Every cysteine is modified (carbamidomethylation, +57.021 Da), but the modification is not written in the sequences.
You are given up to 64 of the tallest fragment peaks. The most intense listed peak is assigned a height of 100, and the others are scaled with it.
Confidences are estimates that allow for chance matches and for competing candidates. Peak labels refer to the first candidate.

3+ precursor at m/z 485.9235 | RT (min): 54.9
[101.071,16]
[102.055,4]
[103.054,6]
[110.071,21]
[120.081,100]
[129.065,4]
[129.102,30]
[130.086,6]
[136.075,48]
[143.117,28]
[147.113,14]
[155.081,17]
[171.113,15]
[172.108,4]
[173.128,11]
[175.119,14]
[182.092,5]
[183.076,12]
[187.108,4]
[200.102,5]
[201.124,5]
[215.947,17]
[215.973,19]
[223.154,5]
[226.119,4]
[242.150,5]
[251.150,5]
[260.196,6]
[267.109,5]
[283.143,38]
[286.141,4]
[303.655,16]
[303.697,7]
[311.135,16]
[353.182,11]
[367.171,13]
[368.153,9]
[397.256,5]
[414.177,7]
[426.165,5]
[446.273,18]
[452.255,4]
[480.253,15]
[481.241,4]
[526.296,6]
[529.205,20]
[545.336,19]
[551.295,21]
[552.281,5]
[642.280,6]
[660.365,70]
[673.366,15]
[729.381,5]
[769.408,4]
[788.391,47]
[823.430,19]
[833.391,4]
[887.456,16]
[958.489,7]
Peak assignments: 147.113 (y1 +K); 260.196 (y2 +I); 397.256 (y3 +H); 526.296 (y4 +E); 673.366 (y5 +F); 788.391 (y6 +D); 887.456 (y7 +V); 958.489 (y8 +A); 200.102 (b2 +QA); 129.102 (y1-H2O); 130.086 (y1-NH3); 182.092 (b2-H2O); 183.076 (b2-NH3); 311.135 (b3-NH3); 367.171 (b4-H2O); 368.153 (b4-NH3); 481.241 (b5-NH3); 551.295 (b6-H2O); 552.281 (b6-NH3); 101.071 (a1); 172.108 (a2); 480.253 (parent-NH3³⁺); 143.117 (int(GL-CO)); 171.113 (int(GL)); 223.154 (int(HI-CO)); 242.150 (int(GLA)); 251.150 (int(HI)); 267.109 (int(EH)); 286.141 (int(AVD)); 414.177 (int(FEH)); 529.205 (int(DFEH)); 102.055 (imm E); 110.071 (imm H); 120.081 (imm F)
Proposed sequence: QAQGLAVDFEHIK
Reliability: almost certain
Modified residues: none | Formula: C65H102N18O20 | Mass error: -2.1 ppm | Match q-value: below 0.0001 | Order taken from the database: Q1-A2, Q3-L5
Further peaks fit a co-eluting peptide: FYDVTLGR/2 at m/z 485.75, with 175.119 (y1); 426.165 (b3); 446.273 (y4); 545.336 (y5); 660.365 (y6); 823.430 (y7)

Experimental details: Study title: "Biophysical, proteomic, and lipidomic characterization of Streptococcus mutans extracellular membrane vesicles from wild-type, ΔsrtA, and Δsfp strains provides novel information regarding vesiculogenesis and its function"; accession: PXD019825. organism=Streptococcus mutans serotype C. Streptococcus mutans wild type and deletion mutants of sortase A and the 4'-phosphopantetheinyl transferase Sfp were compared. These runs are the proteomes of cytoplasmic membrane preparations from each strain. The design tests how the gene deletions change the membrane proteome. Sample details: material: cytoplasmic membrane; medium: Terleckyj defined medium; genotype: wild type. Digested with trypsin. Acquired on Q Exactive HF.